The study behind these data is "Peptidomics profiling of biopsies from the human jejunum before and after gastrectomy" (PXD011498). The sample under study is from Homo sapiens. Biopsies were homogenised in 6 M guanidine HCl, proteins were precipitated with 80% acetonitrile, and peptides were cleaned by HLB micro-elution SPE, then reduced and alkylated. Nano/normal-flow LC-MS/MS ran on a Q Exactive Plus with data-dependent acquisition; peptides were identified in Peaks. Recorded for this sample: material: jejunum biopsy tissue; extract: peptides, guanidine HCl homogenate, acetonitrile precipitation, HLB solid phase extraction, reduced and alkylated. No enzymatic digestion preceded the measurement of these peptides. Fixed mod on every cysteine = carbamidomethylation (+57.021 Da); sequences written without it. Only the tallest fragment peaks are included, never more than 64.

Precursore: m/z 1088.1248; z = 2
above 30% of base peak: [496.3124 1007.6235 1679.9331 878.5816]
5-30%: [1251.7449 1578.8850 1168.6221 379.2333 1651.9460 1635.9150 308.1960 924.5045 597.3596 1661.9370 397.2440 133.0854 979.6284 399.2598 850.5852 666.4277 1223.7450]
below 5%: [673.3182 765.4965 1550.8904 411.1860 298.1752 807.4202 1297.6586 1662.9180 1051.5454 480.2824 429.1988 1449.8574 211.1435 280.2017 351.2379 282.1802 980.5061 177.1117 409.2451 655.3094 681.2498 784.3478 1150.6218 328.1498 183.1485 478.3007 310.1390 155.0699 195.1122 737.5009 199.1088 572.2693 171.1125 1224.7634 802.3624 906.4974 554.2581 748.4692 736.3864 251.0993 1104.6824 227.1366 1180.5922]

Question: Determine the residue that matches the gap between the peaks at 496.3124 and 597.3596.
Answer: The gap equals 101.0472 and corresponds to threonine (T), which has a residue mass of 101.0477.

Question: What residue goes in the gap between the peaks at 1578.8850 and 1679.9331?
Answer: With a residue mass of 101.0477, threonine (T) matches the gap of 101.0481.

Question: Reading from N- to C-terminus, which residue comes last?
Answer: Valine (V)

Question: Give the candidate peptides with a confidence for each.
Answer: [Acetyl]-ALAVLRVLEPFPTETPPLAV
ID confidence: almost certain

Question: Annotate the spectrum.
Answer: y4+ at 399.2598; y5+ at 496.3124; y6+ at 597.3596; y9+ at 924.5045; y11+ at 1168.6221; y12+ at 1297.6586; b2+ at 227.1366; b3+ at 298.1752; b4+ at 397.2440; b6+ at 666.4277; b7+ at 765.4965; b8+ at 878.5816; b9+ at 1007.6235; b10+ at 1104.6824; b11+ at 1251.7449; b14+ at 1578.8850; b15+ at 1679.9331; y2-H2O+ at 171.1125; y9-H2O+ at 906.4974; y11-H2O+ at 1150.6218; b4-H2O+ at 379.2333; b7-NH3+ at 748.4692; b15-H2O+ at 1661.9370; b15-NH3+ at 1662.9180; a7+ at 737.5009; a8+ at 850.5852; a9+ at 979.6284; a11+ at 1223.7450; a14+ at 1550.8904; a15+ at 1651.9460; int PL-CO at 183.1485; int PP at 195.1122; int PT at 199.1088; int PL at 211.1435; int PLA at 282.1802; int PPL at 308.1960; int PTE-H2O at 310.1390; int PTE at 328.1498; int TPPL at 409.2451; int PTET at 429.1988; int PFPTE at 572.2693; int PFPTET at 673.3182

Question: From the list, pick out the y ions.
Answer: y4, y5, y6, y9, y11 and y12.